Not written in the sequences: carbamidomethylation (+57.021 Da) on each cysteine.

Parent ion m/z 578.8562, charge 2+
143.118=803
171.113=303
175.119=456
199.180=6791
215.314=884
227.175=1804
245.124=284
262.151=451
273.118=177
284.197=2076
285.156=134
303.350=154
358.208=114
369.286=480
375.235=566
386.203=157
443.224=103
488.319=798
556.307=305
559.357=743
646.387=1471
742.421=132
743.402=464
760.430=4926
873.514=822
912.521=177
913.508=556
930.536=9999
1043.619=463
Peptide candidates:
* LIGINSAIISR [99%]
Mods: none
Elemental formula: C51H93N15O15
Monoisotopic mass: 1155.6976 Da
Mass error: +0.3 ppm
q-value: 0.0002
Protein match: Serine protease (NAMH_0044, B9L778)
Residues: 233-243
Matched peaks:
175.119: y1
262.151: y2
375.235: y3
488.319: y4
559.357: y5
646.387: y6
760.430: y7
873.514: y8
930.536: y9
1043.619: y10
227.175: b2
284.197: b3
245.124: y2-NH3
358.208: y3-NH3
742.421: y7-H2O
743.402: y7-NH3
912.521: y9-H2O
913.508: y9-NH3
199.180: a2
143.118: IG-CO internal
171.113: IG internal
273.118: NSA internal
285.156: GIN internal
386.203: INSA internal

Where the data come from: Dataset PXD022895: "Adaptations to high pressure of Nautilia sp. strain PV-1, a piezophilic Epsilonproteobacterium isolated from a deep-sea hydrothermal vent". The sample material stems from Nautilia sp. PV-1. Digest: trypsin. Instrument of acquisition: Q Exactive HF.